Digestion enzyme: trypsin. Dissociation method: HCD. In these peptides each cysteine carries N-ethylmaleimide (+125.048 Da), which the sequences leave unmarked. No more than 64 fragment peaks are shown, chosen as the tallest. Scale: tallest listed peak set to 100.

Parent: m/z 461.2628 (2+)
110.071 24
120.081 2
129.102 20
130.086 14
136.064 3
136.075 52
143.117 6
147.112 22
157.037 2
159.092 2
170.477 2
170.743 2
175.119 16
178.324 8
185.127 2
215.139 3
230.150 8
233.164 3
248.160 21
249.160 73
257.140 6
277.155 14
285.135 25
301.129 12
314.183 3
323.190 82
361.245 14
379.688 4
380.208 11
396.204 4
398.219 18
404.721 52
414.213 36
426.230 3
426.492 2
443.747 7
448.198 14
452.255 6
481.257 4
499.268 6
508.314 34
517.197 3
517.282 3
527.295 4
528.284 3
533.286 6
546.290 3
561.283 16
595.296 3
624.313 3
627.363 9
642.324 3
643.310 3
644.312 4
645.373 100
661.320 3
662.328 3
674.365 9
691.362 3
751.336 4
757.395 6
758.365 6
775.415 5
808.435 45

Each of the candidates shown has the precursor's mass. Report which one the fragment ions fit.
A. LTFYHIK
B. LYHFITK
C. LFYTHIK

LYHFITK, candidate B. Counting the matched b and y ions gives 6 for A, 13 for B and 5 for C.

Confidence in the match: confident
Annotation:
110.071: H immonium
120.081: F immonium
129.102: y1-18
130.086: y1-17
136.075: Y immonium
147.112: y1
215.139: int IT
230.150: y2-18
248.160: y2
249.160: a2
257.140: int HF-28
277.155: b2
285.135: int HF
301.129: int YH
314.183: y5-18^2
323.190: y5^2
361.245: y3
396.204: b3-18
398.219: int HFI
404.721: y6^2
414.213: b3
448.198: int YHF
452.255: p-18^2
499.268: int HFIT
508.314: y4
533.286: a4
561.283: b4
627.363: y5-18
645.373: y5
674.365: b5
775.415: b6
808.435: y6